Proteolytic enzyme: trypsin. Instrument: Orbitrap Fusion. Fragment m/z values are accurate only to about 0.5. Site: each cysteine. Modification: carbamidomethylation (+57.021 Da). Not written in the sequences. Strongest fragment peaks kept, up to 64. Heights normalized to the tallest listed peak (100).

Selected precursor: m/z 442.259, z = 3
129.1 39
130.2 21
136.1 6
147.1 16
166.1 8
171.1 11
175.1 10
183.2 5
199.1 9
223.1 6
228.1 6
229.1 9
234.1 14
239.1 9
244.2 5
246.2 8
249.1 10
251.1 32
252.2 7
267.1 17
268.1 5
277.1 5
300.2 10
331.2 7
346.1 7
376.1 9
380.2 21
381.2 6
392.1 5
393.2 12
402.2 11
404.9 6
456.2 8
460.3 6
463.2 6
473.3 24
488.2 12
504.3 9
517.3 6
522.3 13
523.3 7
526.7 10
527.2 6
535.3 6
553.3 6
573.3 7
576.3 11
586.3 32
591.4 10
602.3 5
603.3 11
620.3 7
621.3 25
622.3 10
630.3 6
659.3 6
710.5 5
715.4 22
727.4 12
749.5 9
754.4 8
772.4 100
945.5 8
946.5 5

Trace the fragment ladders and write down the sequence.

For precursor m/z 442.259 and charge 3+: neutral mass 1323.755 Da.

Here is the y series, read from the C-terminus and starting from water plus a proton (19.018):
y1 147.1: +128.1 = K/Q
y2 246.2: +99.1 = V
y3 393.2: +147.0 = F
y4 522.3: +129.1 = E
y5 621.3: +99.0 = V
y6 749.5: +128.2 = K/Q
y8 945.5: +196.0 = possibly P + V (order not shown)
Intact peptide (MH+) less the final y ion: 379.3 = residues not identified by this step

b series, read from the N-terminus, starting from a proton (1.007):
b2 251.1: +250.1 = possibly H + L/I, or S + Y (order not shown)
b3 380.2: +129.1 = E
b5 576.3: +196.1 = possibly P + V (order not shown)

Together the steps give <250.1>E<196.1>(K/Q)VEFV(K/Q), with each open stretch written as its mass.

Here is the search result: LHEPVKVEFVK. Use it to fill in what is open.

250.1 Da is LH, whose residues add up to 250.143.
196.1 Da is PV, whose residues add up to 196.121.
Peptide mass: 1323.755 Da (calculated).

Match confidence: high, 99%
Assignments:
y1-H2O: 129.1
y1: 147.1
a2: 223.1
y2-H2O: 228.1
y2-NH3: 229.1
b4²⁺: 239.1
y2: 246.2
b2: 251.1
y3-NH3: 376.1
b3: 380.2
b3 isotope: 381.2
y3: 393.2
b7²⁺: 402.2
y8²⁺: 473.3
y4-H2O: 504.3
y4: 522.3
b5: 576.3
y5-H2O: 603.3
y5: 621.3
y5 isotope: 622.3
y6: 749.5
y8: 945.5
y8 isotope: 946.5